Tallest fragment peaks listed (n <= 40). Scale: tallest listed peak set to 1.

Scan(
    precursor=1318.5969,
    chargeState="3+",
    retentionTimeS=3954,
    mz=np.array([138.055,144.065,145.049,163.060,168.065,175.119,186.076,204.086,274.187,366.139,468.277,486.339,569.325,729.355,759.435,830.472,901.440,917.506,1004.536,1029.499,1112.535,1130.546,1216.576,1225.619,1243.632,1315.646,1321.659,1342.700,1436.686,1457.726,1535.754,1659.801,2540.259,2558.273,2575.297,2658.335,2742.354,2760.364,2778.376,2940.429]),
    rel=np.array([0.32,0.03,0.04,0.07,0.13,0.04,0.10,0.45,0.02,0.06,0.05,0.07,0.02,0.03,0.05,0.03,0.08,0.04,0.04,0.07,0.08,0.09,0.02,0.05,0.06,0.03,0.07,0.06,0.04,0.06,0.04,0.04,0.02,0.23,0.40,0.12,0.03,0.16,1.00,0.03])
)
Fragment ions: 175.119 = y1+ | 274.187 = y2+ | 486.339 = y4+ | 759.435 = y7+ | 830.472 = y8+ | 917.506 = y9+ | 1004.536 = y10+ | 468.277 = b1+ | 569.325 = b2+ | 729.355 = b3+ | 901.440 = b5+ | 1029.499 = b6+ | 1130.546 = b7+ | 1243.632 = b8+ | 1342.700 = b9+ | 1457.726 = b10+ | 1216.576 = y12-NH3+ | 1315.646 = y13-NH3+ | 1112.535 = b7-H2O+ | 1225.619 = b8-H2O+ | 138.055 = oxonium HexNAc fragment | 144.065 = oxonium HexNAc fragment | 168.065 = oxonium HexNAc-2H2O | 186.076 = oxonium HexNAc-H2O | 204.086 = oxonium HexNAc | 366.139 = oxonium HexHexNAc | 2575.297 = Y0+ | 2778.376 = Y1+
First choice: [TMTpro]-YTC[Carbamidomethyl]TAQTIVDN[Glycan:HexNAc2Hex6]SSASADLVVR [probable]
PTMs: a TMTpro tag on the N-terminus, carbamidomethylation on C3 and an N-glycan of composition HexNAc2Hex6 on N11; Precursor error: +0.3 ppm; Bonds covered: 16 of 20; Source protein: Contactin-1 (Cntn1, Q63198); Protein's organism: Rattus norvegicus; Precursor neutral mass: 3952.769 Da; Residues whose order the peaks leave open: T4-A5, S15-D17, L18-V19

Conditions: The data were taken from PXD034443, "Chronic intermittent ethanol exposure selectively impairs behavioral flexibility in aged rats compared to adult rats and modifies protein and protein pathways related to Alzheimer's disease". Taxonomy: Rattus norvegicus. Sample conditions: material: hippocampus; time: young adult (8 weeks old at start); tmt mix: ethanol gavage and water gavage rats; fraction: 17. Digestion enzyme: trypsin. MS/MS acquired on Q Exactive HF.